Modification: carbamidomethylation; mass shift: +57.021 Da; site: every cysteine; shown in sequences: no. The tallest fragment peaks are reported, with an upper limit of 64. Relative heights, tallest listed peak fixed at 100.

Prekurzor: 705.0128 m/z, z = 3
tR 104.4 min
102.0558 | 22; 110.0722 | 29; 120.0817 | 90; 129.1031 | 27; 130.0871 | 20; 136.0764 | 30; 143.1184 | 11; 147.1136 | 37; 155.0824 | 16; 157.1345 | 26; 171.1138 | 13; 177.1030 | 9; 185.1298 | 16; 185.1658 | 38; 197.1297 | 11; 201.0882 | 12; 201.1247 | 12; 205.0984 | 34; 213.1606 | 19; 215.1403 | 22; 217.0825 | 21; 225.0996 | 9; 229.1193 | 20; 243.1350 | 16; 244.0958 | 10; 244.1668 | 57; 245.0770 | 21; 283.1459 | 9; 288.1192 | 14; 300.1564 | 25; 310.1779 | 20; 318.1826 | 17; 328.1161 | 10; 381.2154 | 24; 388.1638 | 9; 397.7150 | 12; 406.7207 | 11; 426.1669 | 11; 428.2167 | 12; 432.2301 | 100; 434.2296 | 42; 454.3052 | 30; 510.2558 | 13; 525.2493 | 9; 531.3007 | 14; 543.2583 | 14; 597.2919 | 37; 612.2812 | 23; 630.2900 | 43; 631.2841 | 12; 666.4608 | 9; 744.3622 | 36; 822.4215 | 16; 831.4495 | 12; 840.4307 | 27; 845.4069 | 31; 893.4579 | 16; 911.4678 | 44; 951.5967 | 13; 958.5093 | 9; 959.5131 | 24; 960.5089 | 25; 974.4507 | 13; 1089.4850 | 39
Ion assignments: {"102.06": "a1", "110.07": "H immonium", "120.08": "F immonium", "129.10": "y1-H2O", "130.09": "y1-NH3", "136.08": "Y immonium", "147.11": "y1", "157.13": "int(IA-CO)", "185.13": "int(IA)", "201.09": "int(EA)", "201.12": "int(ID-CO)", "215.14": "a2", "217.08": "int(SE)", "225.10": "int(HS)", "229.12": "int(ID)", "243.14": "b2", "245.08": "int(DE)", "288.12": "int(SEA)", "300.16": "int(AID)", "310.18": "y2", "381.22": "y3", "388.16": "int(YHS)", "510.26": "y4", "525.25": "b4-H2O", "543.26": "b4", "597.29": "y5", "612.28": "b5-H2O", "630.29": "b5", "744.36": "y6", "822.42": "b7-H2O", "840.43": "b7", "845.41": "y7", "893.46": "b8-H2O", "911.47": "b8", "974.45": "y8", "1089.49": "y9"}
Rank 1: EIYHSPIAIDETFSEAYK (0.99)
Modified residues: none
Molecular formula: C97H141N21O32
Calculated mass: 2112.0052 Da
Precursor error: +5.4 ppm
Cleavages seen: 14 of 17
Protein match: Large ribosomal subunit protein mL38 (CAALFM_C203560CA, Q5AHD3)
Organism: Candida albicans
Measured neutral mass: 2112.017 Da
Order not shown by the fragments: E1-I2, Y3-H4, P6-I7

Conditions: The sample was obtained from Candida albicans. Sample conditions: material: isolated mitochondria; extract: FASP trypsin digest. The enzyme used for digestion was trypsin. Instrument used: LTQ Orbitrap Elite. Fragmentation used: HCD.